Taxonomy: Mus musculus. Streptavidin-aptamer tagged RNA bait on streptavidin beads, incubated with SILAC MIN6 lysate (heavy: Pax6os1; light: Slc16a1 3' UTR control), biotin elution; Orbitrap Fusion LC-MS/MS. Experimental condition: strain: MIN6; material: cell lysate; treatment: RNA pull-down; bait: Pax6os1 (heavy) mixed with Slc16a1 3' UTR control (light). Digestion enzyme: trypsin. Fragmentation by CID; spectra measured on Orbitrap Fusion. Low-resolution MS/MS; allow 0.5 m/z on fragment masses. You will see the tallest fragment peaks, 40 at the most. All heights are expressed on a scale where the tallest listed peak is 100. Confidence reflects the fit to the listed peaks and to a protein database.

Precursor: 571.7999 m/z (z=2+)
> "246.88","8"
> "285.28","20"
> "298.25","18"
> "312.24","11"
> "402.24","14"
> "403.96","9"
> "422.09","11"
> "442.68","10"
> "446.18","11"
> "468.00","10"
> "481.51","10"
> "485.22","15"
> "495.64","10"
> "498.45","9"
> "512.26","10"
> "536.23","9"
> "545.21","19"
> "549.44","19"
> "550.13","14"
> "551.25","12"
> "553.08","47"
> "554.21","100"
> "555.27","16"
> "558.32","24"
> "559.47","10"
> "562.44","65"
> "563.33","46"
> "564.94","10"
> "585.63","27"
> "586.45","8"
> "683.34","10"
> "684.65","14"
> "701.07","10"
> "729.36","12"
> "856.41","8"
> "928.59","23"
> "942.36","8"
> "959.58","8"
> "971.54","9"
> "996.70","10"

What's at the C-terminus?
Arginine, written R.

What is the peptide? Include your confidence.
{"DVDEVSSLLR[Label:13C(6)15N(4)]": "99%"}

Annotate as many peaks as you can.
298.25 [y2+] | 312.24 [b3-H2O+] | 498.45 [y4+] | 558.32 [b5+] | 559.47 [b5+ M+1] | 562.44 [p-H2O++] | 684.65 [y6+] | 928.59 [y8+]

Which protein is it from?
T-complex protein 1 subunit theta (Cct8, P42932), residues 156 to 165 (shared; other genes: 1).